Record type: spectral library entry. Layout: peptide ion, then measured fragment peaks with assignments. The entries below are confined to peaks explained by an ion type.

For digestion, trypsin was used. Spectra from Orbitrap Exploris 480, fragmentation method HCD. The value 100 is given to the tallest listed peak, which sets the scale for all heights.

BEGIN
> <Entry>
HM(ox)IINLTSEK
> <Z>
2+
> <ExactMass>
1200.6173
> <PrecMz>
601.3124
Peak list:
110.071=100 [Imm-H] 129.101=36 [y1-H2O+] 130.086=19 [y1-NH3+] 147.112=32 [y1+] 217.080=3 [internal-SE]
221.102=24 [b2-CH4SO+] 228.133=5 [internal-IN] 258.143=10 [y2-H2O+] 276.154=7 [y2+] 285.100=19 [b2+]
334.186=8 [b3-CH4SO+] 341.216=5 [internal-IIN] 363.186=16 [y3+] 380.173=2 [b3-H2O+] 398.184=6 [b3+]
447.271=3 [b4-CH4SO+] 454.734=2 [b8-H2O++] 464.233=13 [y4+] 511.267=6 [b4+] 561.310=7 [b5-CH4SO+]
569.314=40 [prec-CH4SO++] 577.318=6 [y5+] 592.312=3 [prec-H2O++] 592.803=2 [prec-NH3++] 625.308=13 [b5+]
691.357=11 [y6+] 738.391=7 [b6+] 804.442=15 [y7+] 917.526=25 [y8+] 1000.562=23 [y9-CH4SO+]
1064.562=8 [y9+]
END
Probability correct: 0.99